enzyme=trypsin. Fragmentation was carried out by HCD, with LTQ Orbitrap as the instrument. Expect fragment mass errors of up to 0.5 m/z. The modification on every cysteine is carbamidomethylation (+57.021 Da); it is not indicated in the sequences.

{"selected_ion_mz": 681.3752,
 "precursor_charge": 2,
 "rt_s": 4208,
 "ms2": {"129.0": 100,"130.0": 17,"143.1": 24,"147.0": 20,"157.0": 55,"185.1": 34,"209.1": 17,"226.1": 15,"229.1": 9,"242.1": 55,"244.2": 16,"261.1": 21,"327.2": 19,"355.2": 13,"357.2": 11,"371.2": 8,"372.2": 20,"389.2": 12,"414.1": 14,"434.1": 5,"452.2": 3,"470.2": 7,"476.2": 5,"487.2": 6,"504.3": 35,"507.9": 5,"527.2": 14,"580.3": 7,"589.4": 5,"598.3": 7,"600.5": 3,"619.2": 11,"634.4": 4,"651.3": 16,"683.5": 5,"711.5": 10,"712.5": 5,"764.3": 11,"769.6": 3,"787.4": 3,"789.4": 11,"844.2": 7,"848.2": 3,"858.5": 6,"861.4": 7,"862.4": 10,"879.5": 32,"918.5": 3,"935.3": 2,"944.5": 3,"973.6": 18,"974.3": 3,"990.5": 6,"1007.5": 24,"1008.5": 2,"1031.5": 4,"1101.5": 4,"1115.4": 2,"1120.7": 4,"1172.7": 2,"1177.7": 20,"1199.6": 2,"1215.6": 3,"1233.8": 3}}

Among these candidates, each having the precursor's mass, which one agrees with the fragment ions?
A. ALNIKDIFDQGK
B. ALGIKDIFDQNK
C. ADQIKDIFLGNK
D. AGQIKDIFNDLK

B. The b and y ion matches total 7 for A, 21 for B, 4 for C and 4 for D.

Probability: 99%
Annotation: 147.0 -> y1, 261.1 -> y2, 389.2 -> y3, 504.3 -> y4, 651.3 -> y5, 764.3 -> y6, 879.5 -> y7, 1007.5 -> y8, 1120.7 -> y9, 1177.7 -> y10, 589.4 -> y10^2+, 185.1 -> b2, 242.1 -> b3, 355.2 -> b4, 598.3 -> b6, 711.5 -> b7, 858.5 -> b8, 973.6 -> b9, 1101.5 -> b10, 1215.6 -> b11, 129.0 -> y1-H2O, 244.2 -> y2-NH3, 371.2 -> y3-H2O, 372.2 -> y3-NH3, 634.4 -> y5-NH3, 861.4 -> y7-H2O, 862.4 -> y7-NH3, 990.5 -> y8-NH3, 157.0 -> a2, 327.2 -> a4, 683.5 -> a7, 712.5 -> b7 isotope, 1008.5 -> y8 isotope